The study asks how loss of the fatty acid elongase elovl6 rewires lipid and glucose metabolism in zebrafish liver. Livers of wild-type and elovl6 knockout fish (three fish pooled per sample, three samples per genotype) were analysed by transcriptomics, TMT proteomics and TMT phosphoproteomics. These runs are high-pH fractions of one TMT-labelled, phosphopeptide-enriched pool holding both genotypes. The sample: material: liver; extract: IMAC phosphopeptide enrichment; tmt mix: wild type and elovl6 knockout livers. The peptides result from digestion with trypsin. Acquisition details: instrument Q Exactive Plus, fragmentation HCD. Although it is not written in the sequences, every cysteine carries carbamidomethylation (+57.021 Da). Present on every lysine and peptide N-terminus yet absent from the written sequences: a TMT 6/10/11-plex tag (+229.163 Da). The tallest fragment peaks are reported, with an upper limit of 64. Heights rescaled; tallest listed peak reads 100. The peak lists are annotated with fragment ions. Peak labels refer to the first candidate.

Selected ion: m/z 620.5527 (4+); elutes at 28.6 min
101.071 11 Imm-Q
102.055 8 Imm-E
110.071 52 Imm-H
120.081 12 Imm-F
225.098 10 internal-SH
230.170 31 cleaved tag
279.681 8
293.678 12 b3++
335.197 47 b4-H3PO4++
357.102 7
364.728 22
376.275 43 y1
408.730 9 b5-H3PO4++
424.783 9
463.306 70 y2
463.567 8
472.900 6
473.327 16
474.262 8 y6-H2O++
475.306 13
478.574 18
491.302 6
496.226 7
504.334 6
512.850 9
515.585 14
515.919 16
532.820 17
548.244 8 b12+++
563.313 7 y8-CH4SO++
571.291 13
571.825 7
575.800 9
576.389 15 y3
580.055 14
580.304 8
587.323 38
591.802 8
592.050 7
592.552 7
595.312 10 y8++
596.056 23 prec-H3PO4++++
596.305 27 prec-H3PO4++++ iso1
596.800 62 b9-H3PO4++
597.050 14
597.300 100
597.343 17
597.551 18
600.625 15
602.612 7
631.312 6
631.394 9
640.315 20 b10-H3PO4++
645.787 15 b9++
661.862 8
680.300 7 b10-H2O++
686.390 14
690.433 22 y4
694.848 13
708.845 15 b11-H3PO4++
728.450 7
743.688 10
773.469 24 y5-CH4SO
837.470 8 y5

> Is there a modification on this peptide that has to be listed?
Yes, it bears phosphorylation on T4 and oxidation on M13.

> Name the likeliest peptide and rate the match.
RAET[Phospho]FGGFDSHQM[Oxidation]NISK
Estimated confidence: 0.99